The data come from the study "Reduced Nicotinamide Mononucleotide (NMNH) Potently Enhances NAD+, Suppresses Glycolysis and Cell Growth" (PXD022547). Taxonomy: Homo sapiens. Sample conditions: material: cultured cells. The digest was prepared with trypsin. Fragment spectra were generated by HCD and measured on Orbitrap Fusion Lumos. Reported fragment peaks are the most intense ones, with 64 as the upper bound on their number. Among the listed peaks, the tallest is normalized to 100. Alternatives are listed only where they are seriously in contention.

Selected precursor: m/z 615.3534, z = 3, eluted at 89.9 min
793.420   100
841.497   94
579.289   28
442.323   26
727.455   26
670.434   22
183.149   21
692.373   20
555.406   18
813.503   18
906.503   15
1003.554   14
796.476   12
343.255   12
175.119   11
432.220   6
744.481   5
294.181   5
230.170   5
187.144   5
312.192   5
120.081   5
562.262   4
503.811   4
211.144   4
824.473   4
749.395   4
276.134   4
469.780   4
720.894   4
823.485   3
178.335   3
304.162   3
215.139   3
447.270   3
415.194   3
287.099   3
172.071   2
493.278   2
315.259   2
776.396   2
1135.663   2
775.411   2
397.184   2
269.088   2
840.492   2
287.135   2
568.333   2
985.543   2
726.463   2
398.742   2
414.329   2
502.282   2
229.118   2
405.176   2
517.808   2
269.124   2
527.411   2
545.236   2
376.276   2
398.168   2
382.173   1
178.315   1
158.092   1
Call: [TMT6plex]-LVIN[Deamidated]GNPITIFQER
Match confidence: 99%
Not ruled out: none found
Theoretical neutral mass: 1843.0406 Da | Cleavages seen: 13 of 13 | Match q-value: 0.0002 | Organism: Homo sapiens
What each peak is: F immonium at 120.081, y1-NH3 at 158.092, int GN at 172.071, y1 at 175.119, int PI-CO at 183.149, int IT-CO at 187.144, int PI at 211.144, int IT at 215.139, int IN[Deamidated] at 229.118, intact tag at 230.170, int GNP at 269.124, int FQ at 276.134, int N[Deamidated]GN at 287.099, y2-NH3 at 287.135, int PIT-H2O at 294.181, y2 at 304.162, int PIT at 312.192, a1 at 315.259, b1 at 343.255, int FQE at 405.176, a2 at 414.329, y3-NH3 at 415.194, y3 at 432.220, b2 at 442.323, y8-H2O(2+) at 493.278, y8(2+) at 502.282, a3 at 527.411, b3 at 555.406, y4-NH3 at 562.262, y4 at 579.289, b4 at 670.434, y5 at 692.373, b5 at 727.455, y6-H2O at 775.411, y6-NH3 at 776.396, y6 at 793.420, a6 at 813.503, b6-H2O at 823.485, b6-NH3 at 824.473, b6 at 841.497, y7 at 906.503, y8-H2O at 985.543, y8 at 1003.554, b9-NH3 at 1135.663